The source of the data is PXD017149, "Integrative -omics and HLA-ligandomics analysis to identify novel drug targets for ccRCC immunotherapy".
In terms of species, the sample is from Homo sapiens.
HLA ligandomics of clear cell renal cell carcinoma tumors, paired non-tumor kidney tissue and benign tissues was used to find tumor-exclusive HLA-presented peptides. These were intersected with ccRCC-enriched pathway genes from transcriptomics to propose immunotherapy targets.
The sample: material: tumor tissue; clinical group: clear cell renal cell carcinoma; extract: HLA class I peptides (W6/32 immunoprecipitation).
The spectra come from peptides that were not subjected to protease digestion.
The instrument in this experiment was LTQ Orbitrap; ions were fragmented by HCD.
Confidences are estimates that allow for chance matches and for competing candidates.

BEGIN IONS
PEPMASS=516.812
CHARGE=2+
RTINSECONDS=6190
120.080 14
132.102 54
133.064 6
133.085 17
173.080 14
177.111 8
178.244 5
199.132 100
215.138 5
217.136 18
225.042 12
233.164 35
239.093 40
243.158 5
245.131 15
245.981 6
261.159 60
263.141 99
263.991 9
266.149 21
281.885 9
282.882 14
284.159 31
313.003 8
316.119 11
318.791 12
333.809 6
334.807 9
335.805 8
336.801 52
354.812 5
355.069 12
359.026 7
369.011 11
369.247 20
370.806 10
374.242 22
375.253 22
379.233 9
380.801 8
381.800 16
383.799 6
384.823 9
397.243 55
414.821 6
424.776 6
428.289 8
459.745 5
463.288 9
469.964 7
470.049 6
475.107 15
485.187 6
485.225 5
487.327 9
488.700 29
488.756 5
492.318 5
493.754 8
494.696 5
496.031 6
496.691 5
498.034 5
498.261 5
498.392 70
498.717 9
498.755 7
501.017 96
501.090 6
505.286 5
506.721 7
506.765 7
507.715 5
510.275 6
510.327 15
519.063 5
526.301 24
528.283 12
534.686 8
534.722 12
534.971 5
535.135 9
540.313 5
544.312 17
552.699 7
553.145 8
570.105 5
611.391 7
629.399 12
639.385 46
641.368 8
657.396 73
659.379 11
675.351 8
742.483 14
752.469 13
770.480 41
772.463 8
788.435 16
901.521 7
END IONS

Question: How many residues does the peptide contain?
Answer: The peptide is 9 residues long.

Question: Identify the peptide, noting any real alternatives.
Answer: FLLPSVIMI
Estimated confidence: 0.99

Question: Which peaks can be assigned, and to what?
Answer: 132.102 (y1 +I), 263.141 (y2 +M), 659.379 (y6), 772.463 (y7 +L), 261.159 (b2 +FL), 374.242 (b3 +L), 657.396 (b6 +PSV), 770.480 (b7 +I), 901.521 (b8 +M), 245.131 (y2-H2O), 544.312 (y5-H2O), 641.368 (y6-H2O), 540.313 (b5-H2O), 639.385 (b6-H2O), 752.469 (b7-H2O), 233.164 (a2), 629.399 (a6), 742.483 (a7), 266.149 (internal PSV-H2O), 284.159 (internal PSV), 397.243 (internal LPSV), 528.283 (internal PSVIM), 120.080 (F immonium)

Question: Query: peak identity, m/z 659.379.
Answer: m/z 659.379 is assigned as y6, that is, the last 6 residues (PSVIMI), charge 1+.